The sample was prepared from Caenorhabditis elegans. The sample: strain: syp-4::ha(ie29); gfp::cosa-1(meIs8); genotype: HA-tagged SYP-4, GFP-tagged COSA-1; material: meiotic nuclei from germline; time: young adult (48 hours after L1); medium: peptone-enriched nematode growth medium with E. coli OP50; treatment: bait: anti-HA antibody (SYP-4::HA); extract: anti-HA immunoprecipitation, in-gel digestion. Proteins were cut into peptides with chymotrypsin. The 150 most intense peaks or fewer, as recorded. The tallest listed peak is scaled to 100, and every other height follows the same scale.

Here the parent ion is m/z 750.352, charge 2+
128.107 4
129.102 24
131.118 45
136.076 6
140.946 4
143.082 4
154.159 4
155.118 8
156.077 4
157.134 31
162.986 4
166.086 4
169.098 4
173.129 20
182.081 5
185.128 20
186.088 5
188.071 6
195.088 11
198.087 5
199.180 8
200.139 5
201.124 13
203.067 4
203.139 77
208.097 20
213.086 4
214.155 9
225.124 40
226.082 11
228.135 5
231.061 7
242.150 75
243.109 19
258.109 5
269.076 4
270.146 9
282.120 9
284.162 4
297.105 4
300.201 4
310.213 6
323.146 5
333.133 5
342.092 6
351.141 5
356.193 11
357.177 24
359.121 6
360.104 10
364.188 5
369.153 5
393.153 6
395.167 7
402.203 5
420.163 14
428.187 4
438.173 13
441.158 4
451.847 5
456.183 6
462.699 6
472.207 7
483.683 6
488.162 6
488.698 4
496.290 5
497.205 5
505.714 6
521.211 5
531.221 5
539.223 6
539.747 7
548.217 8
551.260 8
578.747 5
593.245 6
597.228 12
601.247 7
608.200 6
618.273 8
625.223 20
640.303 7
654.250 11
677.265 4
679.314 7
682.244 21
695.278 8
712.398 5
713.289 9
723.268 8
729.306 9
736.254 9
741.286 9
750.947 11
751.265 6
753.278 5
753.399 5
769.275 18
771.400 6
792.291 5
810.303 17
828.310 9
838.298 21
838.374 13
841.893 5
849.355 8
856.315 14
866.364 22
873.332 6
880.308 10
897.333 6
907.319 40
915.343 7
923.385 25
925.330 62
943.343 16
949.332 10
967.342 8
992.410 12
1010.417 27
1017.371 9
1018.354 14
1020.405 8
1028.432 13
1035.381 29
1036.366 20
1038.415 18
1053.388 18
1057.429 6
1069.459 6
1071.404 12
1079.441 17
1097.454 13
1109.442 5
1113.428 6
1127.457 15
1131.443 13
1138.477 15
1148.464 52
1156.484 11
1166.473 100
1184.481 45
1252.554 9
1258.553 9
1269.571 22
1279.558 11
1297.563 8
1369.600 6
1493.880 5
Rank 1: LQDDEQHGSSSIAL, 99%
PTMs: none | Elemental formula: C61H98N18O26 | Calculated mass: 1498.6900 Da | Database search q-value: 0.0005
Peak annotations:
mz,ion
203.139,y2
771.400,y8
1258.553,y12
242.150,b2
357.177,b3
472.207,b4
601.247,b5
729.306,b6
866.364,b7
923.385,b8
1010.417,b9
505.714,b9 2+
1097.454,b10
1184.481,b11
1297.563,b12
185.128,y2-H2O
225.124,b2-NH3
992.410,b9-H2O
1079.441,b10-H2O
1166.473,b11-H2O
1279.558,b12-H2O
214.155,a2
838.374,a7
1069.459,a10
1156.484,a11
1269.571,a12
282.120,int. HGS
323.146,int. QHG
342.092,int. DDE-H2O
359.121,int. QDD
360.104,int. DDE
369.153,int. HGSS
395.167,int. EQH
488.162,int. QDDE